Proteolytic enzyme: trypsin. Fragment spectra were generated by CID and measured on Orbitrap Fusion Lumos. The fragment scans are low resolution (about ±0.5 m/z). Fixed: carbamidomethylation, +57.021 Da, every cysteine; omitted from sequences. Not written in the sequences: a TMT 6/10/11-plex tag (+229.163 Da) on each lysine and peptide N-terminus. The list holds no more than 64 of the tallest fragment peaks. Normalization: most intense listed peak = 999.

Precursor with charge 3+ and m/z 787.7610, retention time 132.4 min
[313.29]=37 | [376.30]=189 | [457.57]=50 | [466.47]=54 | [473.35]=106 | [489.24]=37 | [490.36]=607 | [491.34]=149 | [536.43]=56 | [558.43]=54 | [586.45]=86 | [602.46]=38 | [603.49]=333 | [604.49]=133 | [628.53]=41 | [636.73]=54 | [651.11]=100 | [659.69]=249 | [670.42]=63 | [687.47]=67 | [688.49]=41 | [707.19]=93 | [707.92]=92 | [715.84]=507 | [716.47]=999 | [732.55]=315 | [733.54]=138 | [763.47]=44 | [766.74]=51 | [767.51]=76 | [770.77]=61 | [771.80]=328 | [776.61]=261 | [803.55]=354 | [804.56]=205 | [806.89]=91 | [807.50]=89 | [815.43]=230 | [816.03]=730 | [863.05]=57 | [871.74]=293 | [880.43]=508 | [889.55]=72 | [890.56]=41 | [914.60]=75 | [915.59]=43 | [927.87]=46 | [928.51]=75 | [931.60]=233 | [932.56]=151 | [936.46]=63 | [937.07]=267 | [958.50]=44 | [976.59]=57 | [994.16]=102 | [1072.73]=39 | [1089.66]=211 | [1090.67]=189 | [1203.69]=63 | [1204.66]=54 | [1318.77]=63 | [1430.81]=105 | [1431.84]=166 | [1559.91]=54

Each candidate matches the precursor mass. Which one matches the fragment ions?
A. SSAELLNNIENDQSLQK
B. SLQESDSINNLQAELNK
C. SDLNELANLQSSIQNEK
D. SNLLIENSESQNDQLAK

B.

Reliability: 99%
Peak assignments: 376.30 (y1); 466.47 (y6++); 473.35 (y2-NH3); 490.36 (y2); 491.34 (y2 M+1); 536.43 (b8-H2O++); 558.43 (b3); 586.45 (y3-NH3); 602.46 (b9++); 603.49 (y3); 604.49 (y3 M+1); 659.69 (b10++); 670.42 (b4-NH3); 687.47 (b4); 707.19 (b11-H2O++); 715.84 (b11++); 732.55 (y4); 733.54 (y4 M+1); 803.55 (y5); 804.56 (y5 M+1); 815.43 (b13++); 880.43 (b14++); 889.55 (b6); 890.56 (b6 M+1); 914.60 (y6-NH3); 915.59 (y6-NH3 M+1); 931.60 (y6); 932.56 (y6 M+1); 936.46 (b15++); 958.50 (b7-H2O); 976.59 (b7); 1089.66 (b8); 1203.69 (b9); 1204.66 (b9 M+1); 1430.81 (b11)